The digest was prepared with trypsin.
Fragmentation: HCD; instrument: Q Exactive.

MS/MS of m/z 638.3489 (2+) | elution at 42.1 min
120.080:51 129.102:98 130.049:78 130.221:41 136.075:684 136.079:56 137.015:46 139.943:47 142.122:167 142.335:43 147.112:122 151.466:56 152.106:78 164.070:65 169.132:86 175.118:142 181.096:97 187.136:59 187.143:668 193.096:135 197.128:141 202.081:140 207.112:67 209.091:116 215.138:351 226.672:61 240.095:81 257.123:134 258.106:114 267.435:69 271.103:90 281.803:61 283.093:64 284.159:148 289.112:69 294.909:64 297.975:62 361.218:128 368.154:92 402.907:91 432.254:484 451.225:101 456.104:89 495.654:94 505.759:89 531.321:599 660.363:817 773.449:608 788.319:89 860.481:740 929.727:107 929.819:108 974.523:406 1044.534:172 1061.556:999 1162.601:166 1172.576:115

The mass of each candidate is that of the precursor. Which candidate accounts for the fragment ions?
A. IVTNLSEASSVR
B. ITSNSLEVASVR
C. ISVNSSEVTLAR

Candidate B. The b and y ion matches total 3 for A, 11 for B and 2 for C.

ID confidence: 99%
Marked peaks:
175.118 y1 +R
361.218 y3 +SV
432.254 y4 +A
531.321 y5 +V
660.363 y6 +E
773.449 y7 +L
860.481 y8 +S
974.523 y9 +N
1061.556 y10 +S
1162.601 y11 +T
215.138 b2 +IT
1044.534 y10-NH3
197.128 b2-H2O
284.159 b3-H2O
187.143 a2
202.081 internal SN
271.103 internal SNS-H2O
289.112 internal SNS